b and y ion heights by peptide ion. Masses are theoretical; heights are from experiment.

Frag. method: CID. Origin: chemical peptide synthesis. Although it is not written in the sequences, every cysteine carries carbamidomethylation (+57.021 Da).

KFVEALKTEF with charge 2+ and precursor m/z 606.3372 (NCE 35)
	'276.1707' '11' [b2]
	'295.1288' '3' [y2]
	'319.1814' '1' [y5++]
	'375.2391' '13' [b3]
	'396.1765' '8' [y3]
	'408.7525' '1' [b7++]
	'419.2213' '1' [y7++]
	'459.2764' '5' [b8++]
	'504.2816' '14' [b4]
	'523.7977' '100' [b9++]
	'524.2715' '100' [y4]
	'542.2897' '3' [y9++]
	'575.3188' '19' [b5]
	'637.3555' '23' [y5]
	'688.4028' '63' [b6]
	'708.3926' '30' [y6]
	'816.4978' '53' [b7]
	'837.4352' '35' [y7]
	'917.5455' '16' [b8]
	'936.5037' '59' [y8]
	'1046.5880' '7' [b9]
	'1083.5721' '72' [y9]

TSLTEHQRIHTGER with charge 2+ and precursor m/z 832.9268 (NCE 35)
	'302.1711' '1' [b3]
	'304.1616' '1' [y2]
	'361.1830' '8' [y3]
	'399.1931' '1' [b7++]
	'403.2187' '2' [b4]
	'434.7410' '1' [y7++]
	'462.2307' '11' [y4]
	'477.2436' '1' [b8++]
	'498.7703' '1' [y8++]
	'532.2613' '2' [b5]
	'533.7856' '1' [b9++]
	'567.2997' '100' [y9++]
	'599.2896' '30' [y5]
	'602.3151' '7' [b10++]
	'631.8210' '8' [y10++]
	'652.8389' '12' [b11++]
	'669.3203' '8' [b6]
	'681.3497' '3' [b12++]
	'712.3737' '29' [y6]
	'738.8870' '13' [y12++]
	'745.8710' '27' [b13++]
	'782.4030' '9' [y13++]
	'797.3788' '10' [b7]
	'868.4748' '3' [y7]
	'953.4799' '22' [b8]
	'996.5333' '4' [y8]
	'1066.5640' '17' [b9]
	'1133.5923' '2' [y9]
	'1203.6229' '17' [b10]
	'1262.6349' '1' [y10]
	'1304.6705' '3' [b11]
	'1361.6920' '3' [b12]
	'1363.6825' '1' [y11]
	'1476.7666' '1' [y12]
	'1490.7346' '44' [b13]

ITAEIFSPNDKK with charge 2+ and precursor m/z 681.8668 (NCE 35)
	'215.1390' '4' [b2]
	'275.2078' '13' [y2]
	'286.1761' '2' [b3]
	'344.6848' '1' [y6++]
	'390.2347' '3' [y3]
	'415.2187' '29' [b4]
	'418.2191' '1' [y7++]
	'474.7611' '5' [y8++]
	'504.2776' '2' [y4]
	'528.3028' '10' [b5]
	'539.2824' '7' [y9++]
	'574.8010' '57' [y10++]
	'601.3304' '28' [y5]
	'608.8140' '1' [b11++]
	'625.3248' '37' [y11++]
	'675.3712' '1' [b6]
	'688.3624' '19' [y6]
	'762.4033' '4' [b7]
	'835.4308' '100' [y7]
	'859.4560' '1' [b8]
	'948.5149' '39' [y8]
	'973.4989' '1' [b9]
	'1077.5575' '12' [y9]
	'1088.5259' '13' [b10]
	'1148.5946' '19' [y10]
	'1216.6208' '5' [b11]
	'1249.6423' '2' [y11]

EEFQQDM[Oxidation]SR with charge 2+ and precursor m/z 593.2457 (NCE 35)
	'175.1190' '2' [y1]
	'259.0925' '8' [b2]
	'262.1510' '21' [y2]
	'390.6689' '44' [y6++]
	'406.1609' '5' [b3]
	'409.1864' '19' [y3]
	'464.2031' '96' [y7++]
	'524.2133' '82' [y4]
	'528.7244' '1' [y8++]
	'534.2195' '7' [b4]
	'652.2719' '100' [y5]
	'662.2780' '7' [b5]
	'777.3050' '3' [b6]
	'780.3305' '31' [y6]
	'924.3404' '3' [b7]
	'927.3989' '25' [y7]
	'1011.3724' '2' [b8]
	'1056.4415' '1' [y8]

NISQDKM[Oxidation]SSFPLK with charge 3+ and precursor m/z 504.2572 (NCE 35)
	'147.1128' '1' [y1]
	'179.1284' '1' [y3++]
	'228.1343' '14' [b2]
	'260.1969' '1' [y2]
	'315.1663' '1' [b3]
	'343.6770' '1' [b6++]
	'357.2496' '2' [y3]
	'413.2124' '1' [y7++]
	'417.1947' '2' [b7++]
	'443.2249' '1' [b4]
	'460.7108' '2' [b8++]
	'477.2599' '3' [y8++]
	'504.2267' '1' [b9++]
	'504.3181' '1' [y4]
	'534.7733' '1' [y9++]
	'558.2518' '1' [b5]
	'577.7610' '1' [b10++]
	'591.3501' '2' [y5]
	'598.8026' '6' [y10++]
	'626.2874' '1' [b11++]
	'642.3187' '100' [y11++]
	'678.3821' '2' [y6]
	'682.8294' '1' [b12++]
	'686.3468' '2' [b6]
	'698.8607' '3' [y12++]
	'825.4175' '1' [y7]
	'833.3822' '1' [b7]
	'953.5125' '1' [y8]
	'1007.4462' '1' [b9]
	'1068.5394' '1' [y9]
	'1154.5146' '1' [b10]